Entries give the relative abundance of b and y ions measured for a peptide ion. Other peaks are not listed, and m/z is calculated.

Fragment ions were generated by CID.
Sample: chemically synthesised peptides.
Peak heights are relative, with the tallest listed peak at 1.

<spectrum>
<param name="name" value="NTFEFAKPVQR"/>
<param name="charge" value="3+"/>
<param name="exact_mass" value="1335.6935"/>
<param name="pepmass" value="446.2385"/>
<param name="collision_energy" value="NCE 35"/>
<MZ>845.499 838.409 710.314 698.431 639.277 627.394 611.833 561.309 499.299 492.209 487.775 468.235 423.253 402.246 363.166 349.719 314.200 303.178 250.153 216.098 175.119</MZ>
<abundance>0.01 0.01 0.01 0.01 0.01 0.01 0.09 1.00 0.11 0.01 0.16 0.01 0.08 0.04 0.02 0.01 0.02 0.01 0.07 0.10 0.02</abundance>
<ann>"y7" "b7" "b6" "y6" "b5" "y5" "y10(2+)" "y9(2+)" "y4" "b4" "y8(2+)" "b8(2+)" "y7(2+)" "y3" "b3" "y6(2+)" "y5(2+)" "y2" "y4(2+)" "b2" "y1"</ann>
</spectrum>

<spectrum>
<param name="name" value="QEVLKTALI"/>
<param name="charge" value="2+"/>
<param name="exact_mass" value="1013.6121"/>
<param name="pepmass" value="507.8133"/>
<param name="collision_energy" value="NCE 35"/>
<MZ>886.561 883.525 770.441 757.518 699.404 658.450 598.356 545.366 470.261 443.784 442.266 417.271 379.263 357.177 350.205 316.223 299.682 273.186 258.108 245.186</MZ>
<abundance>0.02 0.41 0.10 0.44 0.02 0.51 0.05 0.89 0.16 0.03 1.00 0.17 0.14 0.15 0.01 0.03 0.01 0.05 0.17 0.24</abundance>
<ann>"y8" "b8" "b7" "y7" "b6" "y6" "b5" "y5" "b4" "y8(2+)" "b8(2+)" "y4" "y7(2+)" "b3" "b6(2+)" "y3" "b5(2+)" "y5(2+)" "b2" "y2"</ann>
</spectrum>

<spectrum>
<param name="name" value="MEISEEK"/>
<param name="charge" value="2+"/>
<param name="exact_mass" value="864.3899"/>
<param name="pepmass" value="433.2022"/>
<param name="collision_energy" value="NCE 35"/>
<MZ>734.357 719.292 605.314 590.249 492.230 461.206 405.198 374.174 367.682 303.161 276.155 261.090 147.113</MZ>
<abundance>0.26 0.02 1.00 0.02 0.27 0.01 0.10 0.10 0.01 0.01 0.04 0.54 0.02</abundance>
<ann>"y6" "b6" "y5" "b5" "y4" "b4" "y3" "b3" "y6(2+)" "y5(2+)" "y2" "b2" "y1"</ann>
</spectrum>